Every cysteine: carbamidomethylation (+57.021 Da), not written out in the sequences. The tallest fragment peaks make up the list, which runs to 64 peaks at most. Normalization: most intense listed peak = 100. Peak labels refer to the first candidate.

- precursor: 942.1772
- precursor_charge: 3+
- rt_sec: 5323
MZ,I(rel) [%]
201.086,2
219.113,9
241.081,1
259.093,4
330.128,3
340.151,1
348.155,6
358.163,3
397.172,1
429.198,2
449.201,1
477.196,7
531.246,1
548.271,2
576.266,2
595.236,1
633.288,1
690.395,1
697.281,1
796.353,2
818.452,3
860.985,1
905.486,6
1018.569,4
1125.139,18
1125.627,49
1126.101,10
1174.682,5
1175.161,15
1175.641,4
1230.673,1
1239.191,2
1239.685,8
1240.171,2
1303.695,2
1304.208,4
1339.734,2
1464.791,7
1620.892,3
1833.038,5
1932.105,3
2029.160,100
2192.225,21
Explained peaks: 2029.16 [y19] | 2192.23 [y20] | 219.11 [b2] | 1464.79 [y14] | 477.20 [b4] | 348.16 [b3] | 905.49 [y9] | 1833.04 [y17] | 1304.21 [y24²⁺ M+1] | 259.09 [internal EE] | 1018.57 [y10] | 818.45 [y8] | 1932.11 [y18] | 1620.89 [y15] | 330.13 [internal AEE] | 358.16 [internal EEV] | 201.09 [internal AE] | 548.27 [a5] | 1239.19 [y23²⁺] | 796.35 [b7] | 429.20 [internal AEEV] | 1303.70 [y24²⁺] | 576.27 [b5] | 449.20 [a4] | 340.15 [internal EEV-H2O] | 1230.67 [y23-NH3²⁺] | 633.29 [b6] | 690.40 [y6] | 241.08 [internal EE-H2O]
First choice: FAEEVGYPVLVRPSYVLSGAAMTVIR - 99%
Molecular formula: C130H206N32O36S | Error: +3.7 ppm | Intensity explained: 64% | Bonds covered: 14 of 25 | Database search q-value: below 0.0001 | Protein match: Carbamoyl phosphate synthase arginine-specific large chain, mitochondrial (SMACR_04331, A0A8S9A1H8) | Protein positions: 742-767 | Taxon: Sordaria macrospora | Neutral mass: 2823.510 Da | Order not shown by the fragments: F1-A2, L10-V11, P13-V16, G19-A20, A21-R26

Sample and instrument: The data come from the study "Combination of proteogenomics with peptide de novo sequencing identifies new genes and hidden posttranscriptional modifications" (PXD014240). Sample organism: Sordaria macrospora. Recorded for this sample: strain: R19027 (wild type); genotype: wild type; genome: PRJNA391581; material: mycelium; time: 7 days; medium: BMM liquid medium; method: trypsin digestion, pH 8. Proteins were cut into peptides with trypsin.